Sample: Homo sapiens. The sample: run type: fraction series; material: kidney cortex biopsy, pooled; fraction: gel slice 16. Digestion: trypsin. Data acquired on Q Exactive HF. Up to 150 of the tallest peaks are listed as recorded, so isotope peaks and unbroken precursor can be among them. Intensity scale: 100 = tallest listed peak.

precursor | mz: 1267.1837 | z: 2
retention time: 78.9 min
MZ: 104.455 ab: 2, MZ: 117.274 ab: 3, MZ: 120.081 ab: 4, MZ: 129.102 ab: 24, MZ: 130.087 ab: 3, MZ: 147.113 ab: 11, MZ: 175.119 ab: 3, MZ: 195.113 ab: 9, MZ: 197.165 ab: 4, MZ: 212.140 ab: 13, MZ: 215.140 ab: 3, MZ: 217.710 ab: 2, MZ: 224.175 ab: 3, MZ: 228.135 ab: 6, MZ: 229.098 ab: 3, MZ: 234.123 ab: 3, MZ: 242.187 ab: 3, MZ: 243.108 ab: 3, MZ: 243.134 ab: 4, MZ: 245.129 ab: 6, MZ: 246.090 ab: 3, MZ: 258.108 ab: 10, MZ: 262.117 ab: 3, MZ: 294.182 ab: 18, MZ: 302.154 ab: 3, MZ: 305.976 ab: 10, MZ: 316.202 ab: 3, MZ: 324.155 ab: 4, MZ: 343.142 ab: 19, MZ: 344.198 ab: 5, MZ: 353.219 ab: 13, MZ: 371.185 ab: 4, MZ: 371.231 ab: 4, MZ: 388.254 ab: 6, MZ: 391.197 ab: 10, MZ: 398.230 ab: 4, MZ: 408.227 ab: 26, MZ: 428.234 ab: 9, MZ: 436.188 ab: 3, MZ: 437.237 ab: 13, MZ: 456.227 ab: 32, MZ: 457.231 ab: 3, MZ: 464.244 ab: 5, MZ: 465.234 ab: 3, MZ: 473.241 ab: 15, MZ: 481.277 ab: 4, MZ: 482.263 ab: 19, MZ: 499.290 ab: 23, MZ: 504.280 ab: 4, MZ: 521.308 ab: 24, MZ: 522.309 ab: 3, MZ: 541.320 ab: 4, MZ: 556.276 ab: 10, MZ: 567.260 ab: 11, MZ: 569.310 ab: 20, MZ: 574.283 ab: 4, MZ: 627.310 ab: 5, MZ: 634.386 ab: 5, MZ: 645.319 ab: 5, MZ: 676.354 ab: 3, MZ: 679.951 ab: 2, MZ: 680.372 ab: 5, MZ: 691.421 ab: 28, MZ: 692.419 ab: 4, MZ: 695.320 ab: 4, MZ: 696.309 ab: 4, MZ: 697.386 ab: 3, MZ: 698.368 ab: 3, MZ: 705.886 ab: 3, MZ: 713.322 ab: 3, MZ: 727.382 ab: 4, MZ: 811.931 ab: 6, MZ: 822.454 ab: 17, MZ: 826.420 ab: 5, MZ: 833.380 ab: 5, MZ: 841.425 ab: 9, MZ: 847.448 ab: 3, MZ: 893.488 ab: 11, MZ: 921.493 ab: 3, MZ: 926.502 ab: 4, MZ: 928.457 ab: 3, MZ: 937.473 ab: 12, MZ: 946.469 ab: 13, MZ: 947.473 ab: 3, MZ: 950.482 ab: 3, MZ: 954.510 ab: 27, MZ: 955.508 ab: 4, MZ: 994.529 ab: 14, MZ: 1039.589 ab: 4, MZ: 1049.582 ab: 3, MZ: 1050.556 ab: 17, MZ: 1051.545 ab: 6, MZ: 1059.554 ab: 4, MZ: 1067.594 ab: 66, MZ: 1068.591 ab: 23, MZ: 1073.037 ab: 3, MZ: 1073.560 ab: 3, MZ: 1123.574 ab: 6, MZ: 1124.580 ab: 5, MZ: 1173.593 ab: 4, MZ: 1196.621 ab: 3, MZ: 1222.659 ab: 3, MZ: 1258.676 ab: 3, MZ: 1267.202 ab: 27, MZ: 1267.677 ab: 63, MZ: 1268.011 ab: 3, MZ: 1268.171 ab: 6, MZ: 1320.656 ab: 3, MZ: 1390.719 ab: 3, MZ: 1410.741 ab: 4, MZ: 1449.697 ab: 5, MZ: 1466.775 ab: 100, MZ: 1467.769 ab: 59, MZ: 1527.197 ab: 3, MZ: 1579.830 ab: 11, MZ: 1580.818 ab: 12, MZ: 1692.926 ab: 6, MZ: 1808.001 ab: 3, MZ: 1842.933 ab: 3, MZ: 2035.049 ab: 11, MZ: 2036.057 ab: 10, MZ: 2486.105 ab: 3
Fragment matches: 147.113 [y1], 294.182 [y2], 408.227 [y3], 521.308 [y4], 634.386 [y5], 691.421 [y6], 822.454 [y7], 893.488 [y8], 994.529 [y9], 1123.574 [y10], 1222.659 [y11], 1466.775 [y13], 1579.830 [y14], 1692.926 [y15], 2035.049 [y18], 242.187 [b2], 371.231 [b3], 499.290 [b4], 727.382 [b6], 841.425 [b7], 954.510 [b8], 1067.594 [b9], 705.886 [b12++], 1842.933 [b16], 950.482 [b17++], 129.102 [y1-H2O], 130.087 [y1-NH3], 391.197 [y3-NH3], 504.280 [y4-NH3], 676.354 [y12-H2O++], 1073.560 [y19-NH3++], 224.175 [b2-H2O], 353.219 [b3-H2O], 481.277 [b4-H2O], 482.263 [b4-NH3], 937.473 [b8-NH3], 1049.582 [b9-H2O], 1050.556 [b9-NH3], 697.386 [b12-NH3++], 811.931 [b14-H2O++], 847.448 [b15-H2O++], 1258.676 [p-NH3++], 215.140 [internal LE-CO], 228.135 [internal NL], 229.098 [internal PM], 234.123 [internal NF-CO], 243.134 [internal LE], 245.129 [internal PF], 246.090 [internal MN], 258.108 [internal EQ], 262.117 [internal NF], 302.154 [internal MGL], 343.142 [internal PMN], 344.198 [internal PFV], 456.227 [internal PMNL], 473.241 [internal PFVE], 569.310 [internal PMNLI], 574.283 [internal PFVET], 120.081 [imm(F)], 457.231 [internal PMNL 13C], 522.309 [y4 13C], 692.419 [y6 13C], 955.508 [b8 13C], 1068.591 [b9 13C], 1124.580 [y10 13C], 1467.769 [y13 13C], 2036.057 [y18 13C]
Assignment: KLEQPMNLIPFVETAMGLLNFK (99%)
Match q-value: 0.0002 | Protein: Citramalyl-CoA lyase, mitochondrial (CLYBL, Q8N0X4) | Residues: 159-180 | Neutral mass: 2532.353 Da | Stretches of unproven order: K1-L2, P5-M6, P10-F11